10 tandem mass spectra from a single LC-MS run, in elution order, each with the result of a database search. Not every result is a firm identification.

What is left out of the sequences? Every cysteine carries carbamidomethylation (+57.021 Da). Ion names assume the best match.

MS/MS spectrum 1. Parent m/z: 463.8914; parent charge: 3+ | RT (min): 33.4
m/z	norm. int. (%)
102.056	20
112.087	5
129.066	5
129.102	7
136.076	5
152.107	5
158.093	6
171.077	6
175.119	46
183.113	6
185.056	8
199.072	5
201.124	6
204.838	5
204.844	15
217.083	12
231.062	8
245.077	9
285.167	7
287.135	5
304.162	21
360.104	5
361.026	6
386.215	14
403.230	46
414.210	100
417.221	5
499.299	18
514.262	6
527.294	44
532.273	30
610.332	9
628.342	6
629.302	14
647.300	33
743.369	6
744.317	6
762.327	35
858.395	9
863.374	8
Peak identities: nothing assigned
Proposed peptides: no confident match

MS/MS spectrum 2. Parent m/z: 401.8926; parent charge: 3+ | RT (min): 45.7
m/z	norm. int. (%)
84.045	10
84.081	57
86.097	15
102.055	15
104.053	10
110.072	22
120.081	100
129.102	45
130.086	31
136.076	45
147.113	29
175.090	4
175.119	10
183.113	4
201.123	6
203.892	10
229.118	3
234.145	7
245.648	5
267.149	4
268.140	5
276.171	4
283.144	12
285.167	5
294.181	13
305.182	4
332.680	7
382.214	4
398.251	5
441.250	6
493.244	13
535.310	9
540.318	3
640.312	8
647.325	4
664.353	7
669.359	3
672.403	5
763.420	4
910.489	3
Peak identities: nothing assigned
Proposed peptides: no reliable match

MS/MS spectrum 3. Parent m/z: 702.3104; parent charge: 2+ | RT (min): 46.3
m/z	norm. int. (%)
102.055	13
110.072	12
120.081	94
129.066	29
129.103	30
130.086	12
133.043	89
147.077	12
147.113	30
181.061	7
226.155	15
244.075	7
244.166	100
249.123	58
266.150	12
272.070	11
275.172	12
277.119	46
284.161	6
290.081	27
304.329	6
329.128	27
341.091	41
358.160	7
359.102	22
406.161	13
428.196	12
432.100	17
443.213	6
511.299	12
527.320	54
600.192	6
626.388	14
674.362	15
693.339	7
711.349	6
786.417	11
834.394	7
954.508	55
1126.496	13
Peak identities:
| m/z | ion |
|---|---|
| 147.113 | y1 |
| 275.172 | y3 |
| 511.299 | y5 |
| 674.362 | y6 |
| 834.394 | y7 |
| 1126.496 | y9 |
| 277.119 | b2 |
| 406.161 | b3 |
| 129.103 | y1-H2O |
| 130.086 | y1-NH3 |
| 249.123 | a2 |
| 102.055 | immonium E |
| 110.072 | immonium H |
| 120.081 | immonium F |
| 133.043 | immonium C(cam) |
Proposed peptides:
1. FEEYCYHVGAK with an M+1 precursor	99%

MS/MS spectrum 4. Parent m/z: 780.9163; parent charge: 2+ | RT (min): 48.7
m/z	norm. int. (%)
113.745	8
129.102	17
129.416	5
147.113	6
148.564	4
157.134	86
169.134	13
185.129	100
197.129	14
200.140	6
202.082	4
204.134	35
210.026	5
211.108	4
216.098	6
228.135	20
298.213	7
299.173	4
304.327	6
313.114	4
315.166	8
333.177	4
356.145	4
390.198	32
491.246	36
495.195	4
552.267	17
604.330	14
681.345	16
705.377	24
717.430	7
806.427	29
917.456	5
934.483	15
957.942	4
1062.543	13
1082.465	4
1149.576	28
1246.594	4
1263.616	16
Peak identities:
| m/z | ion |
|---|---|
| 147.113 | y1 |
| 204.134 | y2 |
| 333.177 | y3 |
| 390.198 | y4 |
| 491.246 | y5 |
| 604.330 | y6 |
| 705.377 | y7 |
| 806.427 | y8 |
| 934.483 | y9 |
| 1062.543 | y10 |
| 1149.576 | y11 |
| 1263.616 | y12 |
| 185.129 | b2 |
| 298.213 | b3 |
| 129.102 | y1-H2O |
| 315.166 | y3-H2O |
| 917.456 | y9-NH3 |
| 1246.594 | y12-NH3 |
| 157.134 | a2 |
| 200.140 | internal LN-CO |
| 202.082 | internal NS |
| 216.098 | internal SQ |
| 228.135 | internal LN |
Proposed peptides:
1. AILNSQQTTLTGEGK	75%

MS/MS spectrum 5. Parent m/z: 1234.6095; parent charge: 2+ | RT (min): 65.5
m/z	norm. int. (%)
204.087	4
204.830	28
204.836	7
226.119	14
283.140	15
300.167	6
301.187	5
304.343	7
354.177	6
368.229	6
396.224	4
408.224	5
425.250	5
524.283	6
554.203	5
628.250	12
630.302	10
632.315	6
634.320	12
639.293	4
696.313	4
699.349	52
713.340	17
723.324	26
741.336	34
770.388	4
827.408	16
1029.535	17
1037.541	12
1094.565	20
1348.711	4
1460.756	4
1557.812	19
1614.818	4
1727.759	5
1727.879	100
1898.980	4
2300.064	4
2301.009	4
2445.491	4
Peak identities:
| m/z | ion |
|---|---|
| 301.187 | y3 |
| 699.349 | y7 |
| 770.388 | y8 |
| 827.408 | y9 |
| 1037.541 | y11 |
| 1094.565 | y12 |
| 1460.756 | y16 |
| 1557.812 | y17 |
| 1614.818 | y18 |
| 1727.879 | y19 |
| 628.250 | b7 |
| 741.336 | b8 |
| 554.203 | b6-NH3 |
| 723.324 | b8-H2O |
| 713.340 | a8 |
| 226.119 | internal PQ |
| 283.140 | internal GPQ |
| 354.177 | internal AGPQ |
| 396.224 | internal PQGI |
Proposed peptides:
1. GCAGPQGIP(ox)GPP(ox)GPVGPLGAP(ox)GPMGPK	20%
2. GCAGPQGIP(ox)GPP(ox)GPVGPLGAPGPM(ox)GPK	15%
The peaks do not settle the modification site.

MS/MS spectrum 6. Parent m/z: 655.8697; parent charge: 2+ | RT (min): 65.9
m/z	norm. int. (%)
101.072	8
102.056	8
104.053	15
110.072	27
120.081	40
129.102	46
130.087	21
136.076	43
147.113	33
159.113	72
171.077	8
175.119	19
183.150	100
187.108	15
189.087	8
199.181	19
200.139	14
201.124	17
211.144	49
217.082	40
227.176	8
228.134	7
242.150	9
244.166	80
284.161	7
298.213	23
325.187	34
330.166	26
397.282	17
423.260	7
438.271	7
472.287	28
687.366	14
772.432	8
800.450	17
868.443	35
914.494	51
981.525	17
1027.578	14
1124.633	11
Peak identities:
| m/z | ion |
|---|---|
| 147.113 | y1 |
| 244.166 | y2 |
| 687.366 | y6 |
| 800.450 | y7 |
| 914.494 | y8 |
| 1027.578 | y9 |
| 1124.633 | y10 |
| 187.108 | b2 |
| 284.161 | b3 |
| 129.102 | y1-H2O |
| 130.087 | y1-NH3 |
| 159.113 | a2 |
| 325.187 | internal PLN |
| 330.166 | internal DTL |
| 438.271 | internal PLNI |
Proposed peptides:
1. SVPLNINDTLPK	99%

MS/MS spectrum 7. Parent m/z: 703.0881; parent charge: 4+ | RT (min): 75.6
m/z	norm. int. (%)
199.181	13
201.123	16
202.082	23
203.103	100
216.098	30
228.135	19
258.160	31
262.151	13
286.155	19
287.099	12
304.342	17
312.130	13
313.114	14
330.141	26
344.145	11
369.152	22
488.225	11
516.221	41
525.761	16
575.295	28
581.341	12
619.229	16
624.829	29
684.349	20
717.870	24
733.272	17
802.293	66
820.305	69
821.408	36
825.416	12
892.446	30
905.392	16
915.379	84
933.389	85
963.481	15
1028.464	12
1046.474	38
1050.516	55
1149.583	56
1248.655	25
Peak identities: nothing assigned
Proposed peptides: no peptide assigned

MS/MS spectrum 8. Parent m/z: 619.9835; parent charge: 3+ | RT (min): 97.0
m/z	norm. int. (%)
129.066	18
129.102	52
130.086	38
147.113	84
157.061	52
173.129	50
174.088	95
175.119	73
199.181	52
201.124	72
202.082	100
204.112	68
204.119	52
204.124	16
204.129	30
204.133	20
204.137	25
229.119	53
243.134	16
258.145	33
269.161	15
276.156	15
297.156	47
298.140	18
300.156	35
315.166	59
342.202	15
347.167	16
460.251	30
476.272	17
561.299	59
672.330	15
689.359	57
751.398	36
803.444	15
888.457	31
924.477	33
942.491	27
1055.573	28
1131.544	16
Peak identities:
| m/z | ion |
|---|---|
| 147.113 | y1 |
| 276.156 | y2 |
| 476.272 | y4 |
| 751.398 | y6 |
| 888.457 | y7 |
| 1131.544 | y9 |
| 202.082 | b2 |
| 315.166 | b3 |
| 129.102 | y1-H2O |
| 130.086 | y1-NH3 |
| 258.145 | y2-H2O |
| 297.156 | b3-H2O |
| 298.140 | b3-NH3 |
| 174.088 | a2 |
| 300.156 | internal LDA |
| 342.202 | internal LLD |
Proposed peptides:
1. NSLLDALENHFQSLEK	99%

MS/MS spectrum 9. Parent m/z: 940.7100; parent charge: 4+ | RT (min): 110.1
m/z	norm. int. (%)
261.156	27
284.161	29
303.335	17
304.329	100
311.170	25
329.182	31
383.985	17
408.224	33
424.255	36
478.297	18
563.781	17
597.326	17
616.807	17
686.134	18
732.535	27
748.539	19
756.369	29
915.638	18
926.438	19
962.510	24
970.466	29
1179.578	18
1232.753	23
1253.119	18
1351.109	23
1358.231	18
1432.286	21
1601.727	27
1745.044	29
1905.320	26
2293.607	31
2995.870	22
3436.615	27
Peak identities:
| m/z | ion |
|---|---|
| 261.156 | y2 |
| 408.224 | y3 |
| 756.369 | y6 |
| 970.466 | y8 |
| 1601.727 | y14 |
| 329.182 | b4 |
| 311.170 | b4-H2O |
| 424.255 | b5-H2O |
| 284.161 | internal SVP |
Proposed peptides:
1. GVATLADYTAIN(deam)AAIGHMISSVPASQTM(ox)DVYNAFNK with an M+1 precursor	35%
2. GVATLADYTAINAAIGHMISSVPASQTM(ox)DVYNAFNK with an M+2 precursor	20%
Either deamidation, or the instrument picked a heavier isotope.

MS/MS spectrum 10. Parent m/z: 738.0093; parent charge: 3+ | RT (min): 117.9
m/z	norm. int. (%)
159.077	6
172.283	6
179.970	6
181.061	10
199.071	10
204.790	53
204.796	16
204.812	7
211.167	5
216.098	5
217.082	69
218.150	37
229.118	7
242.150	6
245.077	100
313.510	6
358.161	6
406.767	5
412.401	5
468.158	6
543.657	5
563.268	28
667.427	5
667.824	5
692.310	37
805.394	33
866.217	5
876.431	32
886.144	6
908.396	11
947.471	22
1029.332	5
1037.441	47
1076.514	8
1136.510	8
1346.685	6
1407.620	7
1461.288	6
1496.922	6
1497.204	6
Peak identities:
| m/z | ion |
|---|---|
| 218.150 | y2 |
| 563.268 | y5 |
| 692.310 | y6 |
| 805.394 | y7 |
| 876.431 | y8 |
| 947.471 | y9 |
| 1076.514 | y10 |
| 245.077 | b2 |
| 358.161 | b3 |
| 908.396 | b8 |
| 1037.441 | b9 |
| 1136.510 | b10 |
| 1407.620 | b13 |
| 217.082 | a2 |
| 159.077 | internal SA |
| 216.098 | internal QS |
| 229.118 | internal EV |
| 242.150 | internal LQ |
Proposed peptides:
1. DELQSALEEVEAALESEEAK plus a sodium ion in place of a proton (+21.982 Da), site not determined	90%

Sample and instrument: Digestion enzyme: trypsin. Instrument of acquisition: Q Exactive.